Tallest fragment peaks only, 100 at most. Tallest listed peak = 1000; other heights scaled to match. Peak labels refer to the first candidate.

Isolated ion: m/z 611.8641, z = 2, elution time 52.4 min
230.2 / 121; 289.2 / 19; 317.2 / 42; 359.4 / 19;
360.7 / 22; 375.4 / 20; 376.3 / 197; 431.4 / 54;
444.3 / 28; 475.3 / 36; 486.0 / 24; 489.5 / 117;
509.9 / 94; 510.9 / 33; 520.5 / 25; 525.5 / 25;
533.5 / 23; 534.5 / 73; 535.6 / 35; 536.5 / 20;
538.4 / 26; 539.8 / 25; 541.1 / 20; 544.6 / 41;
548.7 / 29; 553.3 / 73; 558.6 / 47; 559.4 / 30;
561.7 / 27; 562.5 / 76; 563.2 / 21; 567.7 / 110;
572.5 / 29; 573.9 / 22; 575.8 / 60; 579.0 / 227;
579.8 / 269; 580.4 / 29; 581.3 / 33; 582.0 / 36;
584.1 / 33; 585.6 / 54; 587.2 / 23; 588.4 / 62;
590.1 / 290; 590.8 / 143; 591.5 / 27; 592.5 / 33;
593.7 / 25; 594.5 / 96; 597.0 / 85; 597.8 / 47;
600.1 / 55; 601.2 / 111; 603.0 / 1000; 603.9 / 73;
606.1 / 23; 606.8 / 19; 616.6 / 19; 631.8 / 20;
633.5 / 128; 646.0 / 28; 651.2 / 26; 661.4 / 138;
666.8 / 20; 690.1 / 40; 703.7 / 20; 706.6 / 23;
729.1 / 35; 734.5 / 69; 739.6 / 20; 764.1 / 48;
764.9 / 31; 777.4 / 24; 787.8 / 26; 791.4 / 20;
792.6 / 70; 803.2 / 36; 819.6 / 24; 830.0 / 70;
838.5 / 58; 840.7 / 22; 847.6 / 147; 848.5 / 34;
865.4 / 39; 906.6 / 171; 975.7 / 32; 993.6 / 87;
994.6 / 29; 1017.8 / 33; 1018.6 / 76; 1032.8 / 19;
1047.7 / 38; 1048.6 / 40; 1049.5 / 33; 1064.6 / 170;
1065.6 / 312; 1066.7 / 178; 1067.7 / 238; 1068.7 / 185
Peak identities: 376.3: y1 +K[TMT6plex] | 489.5: y2 +L | 590.8: y3 +T | 661.4: y4 +A | 792.6: y5 +M | 906.6: y6 +N | 317.2: b1 +[TMT6plex]-S | 431.4: b2 +N | 562.5: b3 +M | 633.5: b4 +A | 734.5: b5 +T | 847.6: b6 +L | 534.5: a3 | 603.0: precursor-H2O^2 | 848.5: b6 isotope
ID: [TMT6plex]-SNMATLK[TMT6plex] [0.99]
Modified residues: a TMT 6/10/11-plex tag on the N-terminus and a TMT 6/10/11-plex tag on K7; Cleavages seen: 6 of 6; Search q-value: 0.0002; Taxon: Homo sapiens; Stretches of unproven order: none

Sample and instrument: The sample material stems from Homo sapiens. For digestion, trypsin was used. Peptides were fragmented with CID and the spectra were recorded on Orbitrap Fusion Lumos. The fragment scans are low resolution (about ±0.5 m/z).